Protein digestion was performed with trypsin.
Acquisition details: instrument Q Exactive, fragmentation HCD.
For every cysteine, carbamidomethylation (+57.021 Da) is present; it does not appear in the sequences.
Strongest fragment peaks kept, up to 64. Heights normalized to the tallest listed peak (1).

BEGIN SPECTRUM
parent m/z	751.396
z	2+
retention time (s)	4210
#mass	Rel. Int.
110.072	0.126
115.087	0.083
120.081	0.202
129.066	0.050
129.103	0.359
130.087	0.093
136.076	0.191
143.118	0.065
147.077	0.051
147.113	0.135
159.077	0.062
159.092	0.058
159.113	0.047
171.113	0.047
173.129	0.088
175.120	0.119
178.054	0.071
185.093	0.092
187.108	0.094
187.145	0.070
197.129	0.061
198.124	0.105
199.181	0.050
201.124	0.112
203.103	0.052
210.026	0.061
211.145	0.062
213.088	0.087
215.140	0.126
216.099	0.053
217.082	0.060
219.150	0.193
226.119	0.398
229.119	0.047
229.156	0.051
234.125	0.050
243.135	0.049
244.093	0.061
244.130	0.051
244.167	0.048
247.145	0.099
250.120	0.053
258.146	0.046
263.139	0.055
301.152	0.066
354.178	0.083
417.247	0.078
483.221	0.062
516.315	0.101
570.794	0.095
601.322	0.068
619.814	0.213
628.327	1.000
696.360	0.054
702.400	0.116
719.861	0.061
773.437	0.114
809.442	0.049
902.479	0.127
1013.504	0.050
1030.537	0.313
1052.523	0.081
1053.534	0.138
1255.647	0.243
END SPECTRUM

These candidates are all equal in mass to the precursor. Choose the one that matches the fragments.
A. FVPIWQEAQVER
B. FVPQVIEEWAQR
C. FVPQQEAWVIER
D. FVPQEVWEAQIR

C, that is, FVPQQEAWVIER. Matches (b and y ions) = 4 for A, 5 for B, 10 for C and 5 for D.

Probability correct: 0.99
Ions assigned: 628.327 y10^2; 226.119 internal-PQ; 1030.537 y8; 1255.647 y10; 619.814 y10-17^2; 120.081 Imm-F; 219.150 a2; 902.479 y7; 215.140 internal-IE-28; 175.120 y1; 702.400 y5; 773.437 y6; 198.124 internal-PQ-28; 516.315 y4; 247.145 b2; 570.794 y9-18^2; 354.178 internal-PQQ; 417.247 y3; 483.221 internal-PQQE; 197.129 internal-VP; 159.092 Imm-W; 1013.504 y8-17; 243.135 internal-IE